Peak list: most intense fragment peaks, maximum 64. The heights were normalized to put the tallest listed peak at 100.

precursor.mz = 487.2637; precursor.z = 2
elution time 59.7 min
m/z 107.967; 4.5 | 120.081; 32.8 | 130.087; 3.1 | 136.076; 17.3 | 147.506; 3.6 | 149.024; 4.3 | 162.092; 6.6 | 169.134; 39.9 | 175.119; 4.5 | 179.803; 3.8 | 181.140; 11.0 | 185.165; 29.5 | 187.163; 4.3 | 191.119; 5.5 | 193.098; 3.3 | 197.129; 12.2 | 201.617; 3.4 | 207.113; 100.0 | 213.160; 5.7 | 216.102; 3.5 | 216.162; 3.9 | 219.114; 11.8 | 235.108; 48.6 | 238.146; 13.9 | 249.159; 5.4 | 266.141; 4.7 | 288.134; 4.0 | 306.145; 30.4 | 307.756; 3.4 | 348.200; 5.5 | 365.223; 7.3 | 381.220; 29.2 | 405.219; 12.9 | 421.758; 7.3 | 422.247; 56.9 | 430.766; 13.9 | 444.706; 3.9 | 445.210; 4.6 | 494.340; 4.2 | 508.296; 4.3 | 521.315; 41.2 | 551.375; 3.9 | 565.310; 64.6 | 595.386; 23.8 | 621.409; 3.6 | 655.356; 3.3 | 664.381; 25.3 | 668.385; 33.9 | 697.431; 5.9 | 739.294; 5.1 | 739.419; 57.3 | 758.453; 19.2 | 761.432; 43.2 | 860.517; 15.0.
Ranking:
1. SFAFVGPSR[Label:13C(6)]: 0.99
Modified residues: a heavy SILAC label on R9 | Share of listed intensity explained: 50% | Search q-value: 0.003 | Species: Homo sapiens | Neutral mass: 972.513 Da | Residues the ladder does not order: S1-F2, P7-S8
Marked peaks:
* 207.113 = a2
* 739.419 = y7
* 422.247 = y4
* 235.108 = b2
* 521.315 = y5
* 668.385 = y6
* 120.081 = imm(F)
* 306.145 = b3
* 405.219 = y4-NH3
* 219.114 = internal FA
* 181.140 = y1
* 365.223 = y3
* 191.119 = internal FA-CO
* 348.200 = y3-NH3
* 288.134 = b3-H2O

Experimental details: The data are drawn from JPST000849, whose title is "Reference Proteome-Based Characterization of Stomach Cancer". The sample was taken from Homo sapiens. Recorded for this sample: strain: MKN-45; material: cells; health: stomach cancer; fraction: fraction 7. The peptides come from proteins digested with trypsin. Setup: Q Exactive, HCD.